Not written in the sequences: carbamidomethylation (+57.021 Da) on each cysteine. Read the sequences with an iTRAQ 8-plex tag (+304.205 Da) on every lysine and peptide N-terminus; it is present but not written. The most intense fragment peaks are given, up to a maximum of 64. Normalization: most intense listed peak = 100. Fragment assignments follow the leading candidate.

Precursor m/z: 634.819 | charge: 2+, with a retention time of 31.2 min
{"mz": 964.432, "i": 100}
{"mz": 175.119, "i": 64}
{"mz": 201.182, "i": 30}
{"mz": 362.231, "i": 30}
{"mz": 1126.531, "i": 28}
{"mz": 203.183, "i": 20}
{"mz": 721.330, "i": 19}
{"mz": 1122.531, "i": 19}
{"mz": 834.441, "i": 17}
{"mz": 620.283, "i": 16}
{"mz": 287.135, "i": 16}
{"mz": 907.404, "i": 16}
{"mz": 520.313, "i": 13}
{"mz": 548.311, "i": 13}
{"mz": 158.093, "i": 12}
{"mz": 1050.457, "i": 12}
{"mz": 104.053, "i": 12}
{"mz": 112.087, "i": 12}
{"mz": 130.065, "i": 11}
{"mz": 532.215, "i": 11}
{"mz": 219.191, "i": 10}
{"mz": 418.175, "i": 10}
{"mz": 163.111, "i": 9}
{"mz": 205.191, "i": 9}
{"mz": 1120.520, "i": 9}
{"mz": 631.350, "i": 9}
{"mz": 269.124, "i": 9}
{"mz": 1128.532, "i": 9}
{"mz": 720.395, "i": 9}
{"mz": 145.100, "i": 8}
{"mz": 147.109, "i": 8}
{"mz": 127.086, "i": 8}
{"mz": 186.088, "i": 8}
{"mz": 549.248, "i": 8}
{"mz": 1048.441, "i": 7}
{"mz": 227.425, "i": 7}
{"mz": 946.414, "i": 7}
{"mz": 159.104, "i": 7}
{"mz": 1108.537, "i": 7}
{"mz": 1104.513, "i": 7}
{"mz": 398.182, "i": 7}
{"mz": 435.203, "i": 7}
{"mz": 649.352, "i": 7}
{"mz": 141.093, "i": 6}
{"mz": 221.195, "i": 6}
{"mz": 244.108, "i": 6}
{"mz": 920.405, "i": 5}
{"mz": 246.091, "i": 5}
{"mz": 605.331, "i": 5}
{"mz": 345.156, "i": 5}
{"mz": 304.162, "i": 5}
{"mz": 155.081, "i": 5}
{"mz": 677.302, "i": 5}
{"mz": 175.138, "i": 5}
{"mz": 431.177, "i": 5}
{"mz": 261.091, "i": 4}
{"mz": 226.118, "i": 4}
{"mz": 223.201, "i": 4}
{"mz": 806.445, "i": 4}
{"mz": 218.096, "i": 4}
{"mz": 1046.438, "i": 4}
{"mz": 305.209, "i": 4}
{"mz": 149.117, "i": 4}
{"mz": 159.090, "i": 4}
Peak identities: imm. M = 104.053; imm. R-17 = 112.087; y1-17 = 158.093; imm. W = 159.090; y1 = 175.119; y2-17 = 287.135; y2 = 304.162; b1 = 362.231; y3-17 = 418.175; y3 = 435.203; a2 = 520.313; y4-17 = 532.215; b2 = 548.311; y4 = 549.248; y5 = 620.283; b3-18 = 631.350; b3 = 649.352; b4 = 720.395; y6 = 721.330; a5 = 806.445; b5 = 834.441; y7 = 907.404
What it could be:
#1 GWTANMER - near certain
Matched intensity: 41% | Bond coverage: 7 of 7 | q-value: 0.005 | Observed mass: 1267.623 Da

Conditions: Organism(s): Capra hircus. Sample conditions: strain: Anhui white goat; material: ovary; itraq mix: prepubertal and pubertal ovaries. The protease here was trypsin. The peptides were measured on Q Exactive HF.